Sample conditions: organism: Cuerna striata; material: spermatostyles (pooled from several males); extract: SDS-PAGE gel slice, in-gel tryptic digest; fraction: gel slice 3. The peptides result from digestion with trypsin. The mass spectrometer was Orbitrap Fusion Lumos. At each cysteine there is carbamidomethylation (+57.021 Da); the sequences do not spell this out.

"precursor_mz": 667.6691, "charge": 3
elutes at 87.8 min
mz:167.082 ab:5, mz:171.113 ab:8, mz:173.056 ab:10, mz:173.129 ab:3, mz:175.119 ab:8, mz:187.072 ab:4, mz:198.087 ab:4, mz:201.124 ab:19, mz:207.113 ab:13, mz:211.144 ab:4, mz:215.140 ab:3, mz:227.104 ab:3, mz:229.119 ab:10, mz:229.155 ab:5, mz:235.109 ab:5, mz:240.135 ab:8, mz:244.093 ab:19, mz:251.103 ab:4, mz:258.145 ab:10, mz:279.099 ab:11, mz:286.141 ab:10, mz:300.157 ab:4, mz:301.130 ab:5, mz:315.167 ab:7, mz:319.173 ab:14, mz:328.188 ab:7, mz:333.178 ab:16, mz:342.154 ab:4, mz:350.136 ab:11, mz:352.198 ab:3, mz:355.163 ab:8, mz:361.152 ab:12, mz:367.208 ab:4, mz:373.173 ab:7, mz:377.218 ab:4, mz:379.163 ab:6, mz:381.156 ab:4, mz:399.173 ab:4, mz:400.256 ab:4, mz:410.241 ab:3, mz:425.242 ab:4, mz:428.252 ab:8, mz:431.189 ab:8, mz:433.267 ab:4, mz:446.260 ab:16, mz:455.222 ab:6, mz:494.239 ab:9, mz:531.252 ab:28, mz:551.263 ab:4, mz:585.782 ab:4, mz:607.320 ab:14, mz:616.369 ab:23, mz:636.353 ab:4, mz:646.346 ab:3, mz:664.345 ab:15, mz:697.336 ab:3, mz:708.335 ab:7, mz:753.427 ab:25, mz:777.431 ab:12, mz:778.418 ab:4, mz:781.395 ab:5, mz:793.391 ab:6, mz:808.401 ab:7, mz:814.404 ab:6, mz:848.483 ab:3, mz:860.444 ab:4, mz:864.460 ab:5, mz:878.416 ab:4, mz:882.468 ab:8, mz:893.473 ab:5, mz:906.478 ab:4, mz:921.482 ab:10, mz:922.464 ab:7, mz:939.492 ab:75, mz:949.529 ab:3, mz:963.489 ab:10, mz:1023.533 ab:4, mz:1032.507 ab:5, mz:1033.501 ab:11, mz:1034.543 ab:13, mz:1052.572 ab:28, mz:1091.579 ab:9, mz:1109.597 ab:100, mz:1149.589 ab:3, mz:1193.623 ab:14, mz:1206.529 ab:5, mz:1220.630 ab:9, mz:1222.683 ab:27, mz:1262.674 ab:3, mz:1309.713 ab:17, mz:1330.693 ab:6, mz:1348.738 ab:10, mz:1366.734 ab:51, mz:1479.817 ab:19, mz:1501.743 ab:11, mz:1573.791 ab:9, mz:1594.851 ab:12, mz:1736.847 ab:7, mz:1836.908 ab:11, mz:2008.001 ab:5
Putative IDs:
1. GDAYDLGSLGLGEHGILGEK | 99%
Formula: C87H137N23O31
Explained intensity: 60%
Bond coverage: 15 of 19
From protein: Uncharacterized protein (g.35927, A0A1B6EI96)
Residues: 169-188
Observed mass: 1999.985 Da
Fragment ions:
1109.597 y11
939.492 y9
1366.734 y14
1052.572 y10
1222.683 y12
753.427 y7
616.369 y6
244.093 b3
201.124 int SL
1479.817 y15
1309.713 y13
446.260 y4
333.178 y3
207.113 int AY-28
1594.851 y16
279.099 int YD
350.136 int DAY
229.119 int DL
921.482 y9-18
173.056 b2
286.141 int DLG
258.145 y2-18
963.489 y19-18(2+)
1091.579 y11-18
428.252 y4-18
171.113 int LG
882.468 y8
315.167 y3-18
373.173 int DLGS
922.464 y9-17
235.109 int AY
864.460 y8-18
300.157 int LGE
187.072 int DA
377.218 y7(2+)
251.103 int YD-28
173.129 int SL-28